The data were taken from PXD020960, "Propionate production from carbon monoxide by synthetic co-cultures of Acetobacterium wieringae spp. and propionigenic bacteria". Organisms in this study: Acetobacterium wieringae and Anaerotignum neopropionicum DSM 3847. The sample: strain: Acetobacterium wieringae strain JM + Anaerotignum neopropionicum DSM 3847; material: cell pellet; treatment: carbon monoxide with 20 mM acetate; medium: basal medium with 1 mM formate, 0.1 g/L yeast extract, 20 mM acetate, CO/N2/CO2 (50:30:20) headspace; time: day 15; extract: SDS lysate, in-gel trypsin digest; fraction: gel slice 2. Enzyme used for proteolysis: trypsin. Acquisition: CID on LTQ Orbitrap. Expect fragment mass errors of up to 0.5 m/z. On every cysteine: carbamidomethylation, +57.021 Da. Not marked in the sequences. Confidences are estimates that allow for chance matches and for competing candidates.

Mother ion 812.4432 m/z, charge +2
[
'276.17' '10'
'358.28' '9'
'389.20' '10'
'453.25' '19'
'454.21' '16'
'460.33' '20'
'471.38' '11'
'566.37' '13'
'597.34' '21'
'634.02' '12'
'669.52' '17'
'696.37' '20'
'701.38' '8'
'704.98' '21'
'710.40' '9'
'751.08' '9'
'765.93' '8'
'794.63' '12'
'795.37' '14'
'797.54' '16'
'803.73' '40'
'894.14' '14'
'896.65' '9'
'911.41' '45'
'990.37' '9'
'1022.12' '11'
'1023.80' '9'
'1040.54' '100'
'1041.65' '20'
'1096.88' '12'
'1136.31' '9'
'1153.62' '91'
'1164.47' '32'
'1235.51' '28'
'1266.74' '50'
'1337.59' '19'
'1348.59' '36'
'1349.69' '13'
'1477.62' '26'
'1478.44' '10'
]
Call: NTAALIENSLHAIEK (confidence 99%)
Source protein: Methyl-accepting chemotaxis protein PctB (pctB, A0A136WFJ3)
Peak annotations:
[
'276.17' '10' y2
'358.28' '9' b4
'389.20' '10' y3
'453.25' '19' b5-H2O
'454.21' '16' ?
'460.33' '20' y4
'471.38' '11' b5
'566.37' '13' b6-H2O
'597.34' '21' y5
'634.02' '12' y11 2+
'669.52' '17' y12 2+
'696.37' '20' b7-NH3
'701.38' '8' ?
'704.98' '21' y13 2+
'710.40' '9' y6
'751.08' '9' ?
'765.93' '8' ?
'794.63' '12' ?
'795.37' '14' ?
'797.54' '16' y7
'803.73' '40' prec-H2O 2+
'894.14' '14' ?
'896.65' '9' ?
'911.41' '45' y8
'990.37' '9' ?
'1022.12' '11' ?
'1023.80' '9' ?
'1040.54' '100' y9
'1041.65' '20' y9 isotope
'1096.88' '12' ?
'1136.31' '9' ?
'1153.62' '91' y10
'1164.47' '32' b11
'1235.51' '28' b12
'1266.74' '50' y11
'1337.59' '19' y12
'1348.59' '36' b13
'1349.69' '13' b13 isotope
'1477.62' '26' b14
'1478.44' '10' b14 isotope
]